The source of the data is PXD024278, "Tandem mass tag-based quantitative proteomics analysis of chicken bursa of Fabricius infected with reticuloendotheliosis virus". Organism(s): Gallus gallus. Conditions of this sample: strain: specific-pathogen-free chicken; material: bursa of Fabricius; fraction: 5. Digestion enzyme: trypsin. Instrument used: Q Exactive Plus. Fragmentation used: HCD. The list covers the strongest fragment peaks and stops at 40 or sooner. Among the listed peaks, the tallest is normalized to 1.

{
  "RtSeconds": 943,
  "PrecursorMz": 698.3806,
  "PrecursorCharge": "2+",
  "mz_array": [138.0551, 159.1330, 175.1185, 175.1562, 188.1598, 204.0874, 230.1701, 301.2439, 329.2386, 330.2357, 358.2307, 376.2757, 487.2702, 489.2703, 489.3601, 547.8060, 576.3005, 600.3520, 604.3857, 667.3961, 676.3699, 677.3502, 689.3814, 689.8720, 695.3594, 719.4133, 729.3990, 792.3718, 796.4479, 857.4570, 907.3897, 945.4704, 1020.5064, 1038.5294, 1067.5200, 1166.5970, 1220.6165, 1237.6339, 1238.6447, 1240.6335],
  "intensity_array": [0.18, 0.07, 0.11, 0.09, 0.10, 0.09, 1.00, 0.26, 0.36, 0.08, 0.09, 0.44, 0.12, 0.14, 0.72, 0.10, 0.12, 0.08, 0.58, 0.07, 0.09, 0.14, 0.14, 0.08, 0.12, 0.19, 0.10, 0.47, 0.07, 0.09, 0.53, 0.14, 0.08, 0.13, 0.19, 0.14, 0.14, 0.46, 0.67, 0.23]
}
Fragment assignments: 230.1701 [whole tag] | 489.3601 [y2] | 604.3857 [y3] | 792.3718 [b5] | 376.2757 [y1] | 329.2386 [b1] | 301.2439 [a1] | 1067.5200 [y7] | 719.4133 [y4] | 689.3814 [precursor-H2O 2+] | 489.2703 [b2] | 677.3502 [b4] | 576.3005 [b3] | 689.8720 [precursor-NH3 2+]
Possible identities:
1. [TMT6plex]-VC[Carbamidomethyl]STN[Deamidated]DLK[TMT6plex]	confident
Modified residues: a TMT 6/10/11-plex tag on the N-terminus, carbamidomethylation on C2, deamidation on N5 and a TMT 6/10/11-plex tag on K8
Backbone bonds with an ion: 7 of 7
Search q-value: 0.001
Organism: Gallus gallus
Order not shown by the fragments: none